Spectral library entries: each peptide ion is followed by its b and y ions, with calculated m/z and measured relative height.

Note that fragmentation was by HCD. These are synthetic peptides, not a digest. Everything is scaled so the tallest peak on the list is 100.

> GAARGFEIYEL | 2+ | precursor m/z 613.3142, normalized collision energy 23
129.066;1 <b2>
132.102;13 <y1>
200.103;1 <b3>
261.145;19 <y2>
345.172;1 <b7 2+>
356.204;2 <b4>
401.714;9 <b8 2+>
424.208;17 <y3>
483.246;26 <b9 2+>
537.292;2 <y4>
547.767;27 <b10 2+>
560.294;5 <b6>
584.803;1 <y10 2+>
666.334;1 <y5>
689.337;26 <b7>
802.421;100 <b8>
965.484;83 <b9>
1026.526;1 <y8>
1094.526;31 <b10>
1097.563;1 <y9>

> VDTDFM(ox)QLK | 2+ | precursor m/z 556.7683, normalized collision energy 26
147.113;17 <y1>
215.103;68 <b2>
260.197;5 <y2>
316.150;8 <b3>
341.683;2 <y5 2+>
388.255;6 <y3>
399.197;1 <y6 2+>
431.177;4 <b4>
449.721;29 <y7 2+>
507.234;3 <y8 2+>
535.291;16 <y4>
578.246;1 <b5>
682.359;40 <y5>
797.386;37 <y6>
898.434;100 <y7>
966.424;2 <b8>
1013.461;65 <y8>

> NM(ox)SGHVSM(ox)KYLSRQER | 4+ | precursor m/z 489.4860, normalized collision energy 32
175.119;10 <y1>
262.086;22 <b2>
272.103;2 <b5 2+>
317.838;3 <y7 3+>
338.180;5 <y5 2+>
360.537;3 <y8 3+>
394.722;22 <y6 2+>
409.549;4 <y9 3+>
432.220;4 <y3>
438.559;14 <y10 3+>
471.582;14 <y11 3+>
476.254;63 <y7 2+>
517.268;31 <y12 3+>
536.275;40 <y13 3+>
540.301;29 <y8 2+>
543.198;8 <b5>
565.286;100 <y14 3+>
613.819;10 <y9 2+>
614.298;27 <y15 3+>
657.335;48 <y10 2+>
706.869;28 <y11 2+>
775.399;4 <y12 2+>
803.910;2 <y13 2+>

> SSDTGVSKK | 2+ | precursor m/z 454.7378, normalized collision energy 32
147.113;62 <y1>
175.071;56 <b2>
362.240;27 <y3>
367.706;28 <y7 2+>
411.222;26 <y8 2+>
518.330;92 <y5>
619.377;58 <y6>
734.404;100 <y7>

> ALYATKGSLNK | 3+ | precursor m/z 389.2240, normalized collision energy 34
147.113;34 <y1>
185.128;32 <b2>
261.156;32 <y2>
323.698;21 <y6 2+>
348.192;4 <b3>
374.222;25 <y7 2+>
409.740;31 <y8 2+>
461.272;12 <y4>
491.272;20 <y9 2+>
518.293;100 <y5>
547.814;2 <y10 2+>
646.388;48 <y6>
747.436;58 <y7>
818.473;36 <y8>
981.536;4 <y9>

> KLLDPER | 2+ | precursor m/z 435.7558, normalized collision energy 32
175.119;15 <y1>
242.186;6 <b2>
304.162;1 <y2>
355.270;3 <b3>
401.214;100 <y3>
470.297;11 <b4>
516.241;14 <y4>
629.325;54 <y5>
696.393;2 <b6>
742.409;43 <y6>

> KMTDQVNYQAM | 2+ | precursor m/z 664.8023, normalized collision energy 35
150.058;100 <y1>
221.095;52 <y2>
260.143;7 <b2>
302.642;4 <b5 2+>
349.154;3 <y3>
352.176;5 <b6 2+>
361.190;10 <b3>
409.197;7 <b7 2+>
476.217;18 <b4>
490.729;17 <b8 2+>
590.277;4 <b10 2+>
604.276;33 <b5>
703.344;42 <b6>
817.387;74 <b7>
980.451;24 <b8>
1108.509;7 <b9>
1179.546;3 <b10>

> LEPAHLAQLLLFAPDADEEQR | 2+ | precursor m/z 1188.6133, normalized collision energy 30
175.119;10 <y1>
243.134;10 <b2>
303.178;26 <y2>
340.187;3 <b3>
411.224;5 <b4>
432.220;11 <y3>
548.283;44 <b5>
561.263;45 <y4>
661.367;59 <b6>
676.290;6 <y5>
732.404;43 <b7>
747.327;64 <y6>
860.462;39 <b8>
862.354;5 <y7>
959.406;100 <y8>
973.547;55 <b9>
983.505;20 <y17 2+>
1030.444;89 <y9>
1067.550;36 <y19 2+>
1086.631;43 <b10>
1177.512;92 <y10>
1199.715;31 <b11>
1290.596;65 <y11>
1346.783;20 <b12>
1403.680;51 <y12>
1417.820;15 <b13>
1516.764;26 <y13>
1644.823;15 <y14>
1715.860;28 <y15>
1828.944;10 <y16>

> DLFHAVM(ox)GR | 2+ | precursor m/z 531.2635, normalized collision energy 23
229.118;23 <b2>
232.140;4 <y2>
343.674;93 <y6 2+>
376.187;7 <b3>
379.176;11 <y3>
417.208;100 <y7 2+>
473.750;33 <y8 2+>
478.244;34 <y4>
513.246;37 <b4>
549.281;73 <y5>
584.283;26 <b5>
683.351;8 <b6>
686.340;54 <y6>
830.387;4 <b7>
833.409;14 <y7>
887.408;3 <b8>

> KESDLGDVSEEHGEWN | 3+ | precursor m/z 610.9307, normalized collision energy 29
133.061;83 <y1>
258.145;2 <b2>
315.658;2 <b6 2+>
319.140;19 <y2>
345.177;3 <b3>
373.172;6 <b7 2+>
460.204;17 <b4>
466.222;7 <b9 2+>
494.194;3 <y8 2+>
573.288;12 <b5>
630.309;9 <b6>
642.263;3 <y5>
663.794;11 <b12 2+>
692.305;17 <b13 2+>
745.336;81 <b7>
756.826;100 <b14 2+>
771.306;4 <y6>
844.405;17 <b8>
849.866;26 <b15 2+>
900.348;6 <y7>
987.380;19 <y8>
1060.479;3 <b10>
1189.522;5 <b11>

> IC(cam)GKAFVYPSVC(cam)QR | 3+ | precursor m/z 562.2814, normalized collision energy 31
175.119;3 <y1>
274.122;8 <b2>
281.642;1 <y4 2+>
303.178;2 <y2>
331.143;1 <b3>
339.176;1 <b6 2+>
373.684;47 <y6 2+>
388.710;3 <b7 2+>
455.216;6 <y7 2+>
459.238;2 <b4>
463.208;12 <y3>
470.241;1 <b8 2+>
530.276;5 <b5>
562.277;27 <y4>
562.284;27 <b10 2+>
649.309;34 <y5>
677.344;6 <b6>
677.850;1 <y11 2+>
706.361;2 <y12 2+>
746.361;100 <y6>
776.412;21 <b7>
786.377;5 <y13 2+>
909.425;10 <y7>
939.476;7 <b8>
1008.493;2 <y8>
1155.562;2 <y9>
1226.599;2 <y10>

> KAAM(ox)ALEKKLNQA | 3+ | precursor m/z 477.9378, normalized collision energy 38
200.139;41 <b2>
209.610;22 <b4 2+>
218.114;33 <y2>
271.176;30 <b3>
332.156;15 <y3>
418.212;43 <b4>
489.249;100 <b5>
550.828;18 <b10 2+>
573.336;52 <y5>
581.318;26 <y10 2+>
602.333;33 <b6>
616.837;45 <y11 2+>
652.356;26 <y12 2+>
701.430;38 <y6>
731.376;19 <b7>
830.473;43 <y7>
943.557;20 <y8>
1014.594;23 <y9>

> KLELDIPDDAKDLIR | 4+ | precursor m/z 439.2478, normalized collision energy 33
175.119;18 <y1>
242.186;5 <b2>
288.203;7 <y2>
300.174;1 <b5 2+>
322.708;5 <y5 2+>
348.189;13 <y9 3+>
358.227;16 <y6 2+>
371.229;9 <b3>
401.287;23 <y3>
415.740;17 <y7 2+>
473.254;25 <y8 2+>
484.313;9 <b4>
516.314;35 <y4>
521.780;100 <y9 2+>
599.340;76 <b5>
644.409;18 <y5>
712.424;5 <b6>
715.446;20 <y6>
813.441;2 <y14 2+>
830.473;21 <y7>
945.500;27 <y8>